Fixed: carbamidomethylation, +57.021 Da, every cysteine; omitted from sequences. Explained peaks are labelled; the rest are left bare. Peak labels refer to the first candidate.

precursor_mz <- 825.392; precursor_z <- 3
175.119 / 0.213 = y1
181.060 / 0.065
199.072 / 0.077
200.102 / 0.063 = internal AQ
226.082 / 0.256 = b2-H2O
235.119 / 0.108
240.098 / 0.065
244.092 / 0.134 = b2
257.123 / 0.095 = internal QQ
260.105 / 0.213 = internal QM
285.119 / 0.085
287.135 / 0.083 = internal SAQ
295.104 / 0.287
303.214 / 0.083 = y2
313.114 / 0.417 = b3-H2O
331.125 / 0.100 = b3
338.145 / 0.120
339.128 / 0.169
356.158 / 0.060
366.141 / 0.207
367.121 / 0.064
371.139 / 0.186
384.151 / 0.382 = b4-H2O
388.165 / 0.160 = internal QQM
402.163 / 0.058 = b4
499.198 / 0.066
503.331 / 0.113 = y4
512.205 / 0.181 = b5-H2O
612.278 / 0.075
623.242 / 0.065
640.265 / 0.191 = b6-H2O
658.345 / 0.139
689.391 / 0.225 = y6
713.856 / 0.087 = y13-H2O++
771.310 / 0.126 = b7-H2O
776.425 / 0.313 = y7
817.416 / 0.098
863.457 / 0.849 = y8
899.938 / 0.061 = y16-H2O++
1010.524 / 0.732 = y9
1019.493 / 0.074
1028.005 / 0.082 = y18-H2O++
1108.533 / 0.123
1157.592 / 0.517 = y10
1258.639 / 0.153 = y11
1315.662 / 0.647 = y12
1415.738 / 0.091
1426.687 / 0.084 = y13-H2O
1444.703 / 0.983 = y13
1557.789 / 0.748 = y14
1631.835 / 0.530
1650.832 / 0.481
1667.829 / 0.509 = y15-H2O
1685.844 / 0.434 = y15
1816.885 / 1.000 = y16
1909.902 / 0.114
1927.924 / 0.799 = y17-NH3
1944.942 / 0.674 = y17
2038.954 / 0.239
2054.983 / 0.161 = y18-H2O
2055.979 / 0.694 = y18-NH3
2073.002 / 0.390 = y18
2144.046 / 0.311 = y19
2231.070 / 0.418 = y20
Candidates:
  ENSAQQMQIEGTFFSSGETVKR	0.99
Mods: none
Calculated mass: 2473.1544 Da
Matched intensity: 79%
Bonds covered: 18 of 21
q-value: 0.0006
Protein's organism: Nematostella vectensis
Neutral mass: 2473.154 Da
Stretches of unproven order: E1-N2, G17-E18, T19-V20

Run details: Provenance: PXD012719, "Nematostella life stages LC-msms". The specimen is from Nematostella vectensis. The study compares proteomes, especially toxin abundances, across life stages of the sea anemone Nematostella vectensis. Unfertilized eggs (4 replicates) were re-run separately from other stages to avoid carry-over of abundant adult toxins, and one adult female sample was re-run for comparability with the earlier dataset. The proteins had been digested by trypsin. Instrument used: Q Exactive. Charge deconvolution was applied to those fragments whose charge was readable.